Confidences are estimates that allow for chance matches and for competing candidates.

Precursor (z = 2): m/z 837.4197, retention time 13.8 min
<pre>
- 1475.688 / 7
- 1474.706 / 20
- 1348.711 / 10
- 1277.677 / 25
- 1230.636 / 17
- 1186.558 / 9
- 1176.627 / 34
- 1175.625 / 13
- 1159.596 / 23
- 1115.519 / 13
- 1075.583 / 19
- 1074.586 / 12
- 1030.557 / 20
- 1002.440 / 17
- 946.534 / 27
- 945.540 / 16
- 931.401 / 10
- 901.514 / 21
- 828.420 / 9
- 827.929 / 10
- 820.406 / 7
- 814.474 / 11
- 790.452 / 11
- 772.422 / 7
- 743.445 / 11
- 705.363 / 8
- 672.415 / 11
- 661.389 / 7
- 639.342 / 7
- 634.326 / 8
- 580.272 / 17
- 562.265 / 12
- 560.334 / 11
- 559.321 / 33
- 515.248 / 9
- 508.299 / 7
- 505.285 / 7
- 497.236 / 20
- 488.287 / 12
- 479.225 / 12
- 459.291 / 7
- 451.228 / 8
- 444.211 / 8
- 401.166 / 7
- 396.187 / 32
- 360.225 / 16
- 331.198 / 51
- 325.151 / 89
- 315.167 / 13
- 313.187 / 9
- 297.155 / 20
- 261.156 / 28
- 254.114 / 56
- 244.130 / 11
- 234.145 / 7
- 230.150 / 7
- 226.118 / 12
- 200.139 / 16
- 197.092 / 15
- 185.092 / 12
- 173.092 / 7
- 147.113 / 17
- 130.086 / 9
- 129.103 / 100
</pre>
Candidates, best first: {"AKDEAEESAAIAQVNK": 0.70, "AKDEAEESAALAQVNK": 0.25}
Leucine and isoleucine cannot be told apart here.
Observed mass: 1672.825 Da
Fragment ions for the first candidate: 129.103 (y1-H2O); 559.321 (y5); 261.156 (y2); 1159.596 (y11); 901.514 (y9); 1474.706 (y14); 497.236 (b5-H2O); 1030.557 (y10); 297.155 (b3-H2O); 147.113 (y1); 1230.636 (y12); 1002.440 (b10); 200.139 (b2); 360.225 (y3); 1115.519 (b11); 315.167 (b3); 488.287 (y4); 244.130 (y2-NH3); 743.445 (y7); 814.474 (y8); 931.401 (b9); 828.420 (parent-H2O 2+); 515.248 (b5); 1186.558 (b12); 313.187 (internal-IAQ); 130.086 (y1-NH3); 444.211 (b4)

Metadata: Sample conditions: organism: Anoplocephala perfoliata; material: excretory-secretory products (culture supernatant of adult worms); medium: supplemented DMEM; time: 5 h in vitro maintenance. Protease used: trypsin. MS used: Q Exactive HF.